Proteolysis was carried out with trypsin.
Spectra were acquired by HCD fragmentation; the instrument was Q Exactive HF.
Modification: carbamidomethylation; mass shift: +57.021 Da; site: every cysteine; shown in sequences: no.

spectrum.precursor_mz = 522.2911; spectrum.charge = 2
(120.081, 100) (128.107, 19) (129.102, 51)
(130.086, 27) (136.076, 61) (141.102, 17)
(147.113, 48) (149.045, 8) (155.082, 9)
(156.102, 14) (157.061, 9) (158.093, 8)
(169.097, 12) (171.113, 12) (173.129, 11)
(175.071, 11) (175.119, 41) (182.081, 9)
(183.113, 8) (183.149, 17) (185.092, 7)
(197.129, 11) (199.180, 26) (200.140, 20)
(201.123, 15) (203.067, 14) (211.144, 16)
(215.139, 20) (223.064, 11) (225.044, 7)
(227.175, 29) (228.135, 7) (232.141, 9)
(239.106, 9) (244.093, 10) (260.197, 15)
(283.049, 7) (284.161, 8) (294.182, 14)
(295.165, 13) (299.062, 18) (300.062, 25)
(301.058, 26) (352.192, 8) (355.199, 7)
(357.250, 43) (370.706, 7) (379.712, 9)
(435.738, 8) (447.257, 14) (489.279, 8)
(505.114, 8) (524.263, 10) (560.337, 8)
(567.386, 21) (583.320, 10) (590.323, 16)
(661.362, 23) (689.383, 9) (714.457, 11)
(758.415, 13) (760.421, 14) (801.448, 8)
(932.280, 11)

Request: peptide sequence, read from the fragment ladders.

From precursor m/z 522.2911 and charge 2+, the neutral mass comes to 1042.568 Da.

y-ion ladder, read starting at the C-terminus, from H2O plus a proton (19.018):
y1 147.113: +128.095 = K
y ion 447.257: +300.144 = unidentified residues
y ion 560.337: +113.080 = L/I
y ion 689.383: +129.046 = E
y ion 760.421: +71.038 = A
From the last y ion to the intact peptide (MH+): 283.15 = unidentified residues

Start at 1.007 (a proton) and follow the b series from the N-terminus:
b1 156.102: +155.095 = L/I with the terminal +42.01
b2 284.161: +128.059 = Q
b3 355.199: +71.038 = A

These singly charged ions give only part of the sequence: (ac)-LQAEL<300.144>K. Any L could be I.

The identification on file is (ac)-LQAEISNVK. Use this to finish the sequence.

300.144: SNV, 300.143 by calculation
Total: 1042.566 Da calculated, 1042.568 Da from the precursor.

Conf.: highly likely
Fragment matches: 128.11 a1+; 129.10 y1-H2O+; 130.09 y1-NH3+; 147.11 y1+; 156.10 b1+; 284.16 b2+; 355.20 b3+; 435.74 y8-H2O++; 447.26 y4+; 560.34 y5+; 689.38 y6+; 760.42 y7+